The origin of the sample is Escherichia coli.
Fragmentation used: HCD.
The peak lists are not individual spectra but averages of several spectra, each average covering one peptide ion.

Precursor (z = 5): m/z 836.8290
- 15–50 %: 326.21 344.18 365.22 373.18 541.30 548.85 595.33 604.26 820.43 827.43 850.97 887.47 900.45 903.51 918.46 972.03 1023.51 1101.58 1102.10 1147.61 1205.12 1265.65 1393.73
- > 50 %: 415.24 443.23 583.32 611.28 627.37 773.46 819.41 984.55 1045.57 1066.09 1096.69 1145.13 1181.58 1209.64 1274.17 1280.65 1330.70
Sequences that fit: {"AGVELAFETMVDSGIIEESAYYESLHELPLIANTIARK": "very likely"}
PTMs: none | Elemental formula: C187H295N45O61S | Monoisotopic mass: 4179.1086 Da | Share of listed intensity explained: 39% | Species: Escherichia coli | Order not fixed by the main ion series: A1-A6, F7-T9, M10-I15, S19-A20, Y22-L28, P29-I31, A32-K38
Fragment matches: 373.18 internal DSGI; 541.30 b6; 548.85 y10++; 773.46 y7; 887.47 y23+++; 900.45 b9-H2O; 918.46 b9; 984.55 y17++; 1066.09 y18++; 1096.69 y10; 1145.13 y20++; 1209.64 y21++; 1265.65 y22-NH3++; 1274.17 y22++; 1330.70 y23++